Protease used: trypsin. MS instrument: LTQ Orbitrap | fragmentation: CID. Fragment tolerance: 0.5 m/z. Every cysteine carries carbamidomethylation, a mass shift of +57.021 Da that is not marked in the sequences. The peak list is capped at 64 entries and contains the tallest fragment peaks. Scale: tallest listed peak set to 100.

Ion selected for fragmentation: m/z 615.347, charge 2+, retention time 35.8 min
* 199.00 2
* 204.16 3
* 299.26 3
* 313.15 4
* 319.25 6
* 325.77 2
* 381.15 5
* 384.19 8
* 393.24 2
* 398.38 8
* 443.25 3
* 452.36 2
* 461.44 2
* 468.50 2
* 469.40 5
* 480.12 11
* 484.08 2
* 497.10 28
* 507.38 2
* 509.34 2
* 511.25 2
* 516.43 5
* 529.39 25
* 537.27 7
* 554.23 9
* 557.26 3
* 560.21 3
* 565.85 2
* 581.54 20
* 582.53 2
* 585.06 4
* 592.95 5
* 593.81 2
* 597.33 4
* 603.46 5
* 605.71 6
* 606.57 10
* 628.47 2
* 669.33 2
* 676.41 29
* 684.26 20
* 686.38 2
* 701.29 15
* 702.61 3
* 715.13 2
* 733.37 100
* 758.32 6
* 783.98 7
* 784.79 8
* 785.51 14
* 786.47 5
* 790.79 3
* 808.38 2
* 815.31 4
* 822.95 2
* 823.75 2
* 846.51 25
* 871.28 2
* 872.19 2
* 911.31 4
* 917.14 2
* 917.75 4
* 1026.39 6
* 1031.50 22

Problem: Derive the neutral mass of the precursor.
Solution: 1228.679 Da, which is the difference m/z − 1.00728 multiplied by 2.

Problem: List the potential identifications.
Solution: VVNALGFPIDGK
ID confidence: near certain

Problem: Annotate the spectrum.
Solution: y2 at 204.16 | y3 at 319.25 | y5 at 529.39 | y6 at 676.41 | y7 at 733.37 | y8 at 846.51 | y10 at 1031.50 | y10^2 at 516.43 | b3 at 313.15 | b4 at 384.19 | b5 at 497.10 | b6 at 554.23 | b7 at 701.29 | b9 at 911.31 | b10 at 1026.39 | b5-NH3 at 480.12 | b6-NH3 at 537.27 | b7-NH3 at 684.26 | a5 at 469.40 | prec-H2O^2 at 606.57

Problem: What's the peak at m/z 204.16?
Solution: At m/z 204.16: y2, corresponding to the last 2 residues (GK), charge 1+.